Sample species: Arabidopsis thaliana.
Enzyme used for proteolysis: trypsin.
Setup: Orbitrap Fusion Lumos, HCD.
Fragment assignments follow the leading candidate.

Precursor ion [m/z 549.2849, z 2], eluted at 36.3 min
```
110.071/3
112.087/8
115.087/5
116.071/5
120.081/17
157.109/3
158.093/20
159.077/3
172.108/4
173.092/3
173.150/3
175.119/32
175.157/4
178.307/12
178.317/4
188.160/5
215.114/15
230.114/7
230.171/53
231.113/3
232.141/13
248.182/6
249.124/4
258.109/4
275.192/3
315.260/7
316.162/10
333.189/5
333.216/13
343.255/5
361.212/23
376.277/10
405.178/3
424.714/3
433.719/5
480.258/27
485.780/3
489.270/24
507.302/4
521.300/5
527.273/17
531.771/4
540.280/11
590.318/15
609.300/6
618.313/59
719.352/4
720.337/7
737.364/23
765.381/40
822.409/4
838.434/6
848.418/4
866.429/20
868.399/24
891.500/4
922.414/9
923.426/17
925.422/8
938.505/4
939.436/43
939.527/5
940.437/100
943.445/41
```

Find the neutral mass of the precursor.
A neutral mass of 1096.555 Da follows from (m/z − 1.00728) × 2.

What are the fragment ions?
112.09 → immonium R-NH3
120.08 → immonium F
157.11 → y1-H2O
158.09 → y1-NH3
159.08 → internal-TG
175.12 → y1
215.11 → y2-NH3
230.11 → internal-QE-CO
230.17 → cleaved tag
231.11 → internal-FT-H2O
232.14 → y2
249.12 → internal-FT
258.11 → internal-QE
316.16 → y3-NH3
333.19 → y3
333.22 → a1
361.21 → b1
405.18 → internal-QEF
480.26 → y4
489.27 → b2
540.28 → parent-H2O++
590.32 → a3
609.30 → y5
618.31 → b3
719.35 → y6-H2O
720.34 → y6-NH3
737.36 → y6
765.38 → b4
838.43 → a5
848.42 → b5-H2O
866.43 → b5

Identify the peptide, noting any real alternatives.
1) [+229.1629]-MQEFTGR: very high

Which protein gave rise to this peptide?
Probable phosphoglucomutase, cytoplasmic 2 (At1g70730, Q9SGC1), residues 572 to 578 (other genes whose proteins hold it: 3).

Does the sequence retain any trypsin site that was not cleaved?
No missed cleavages.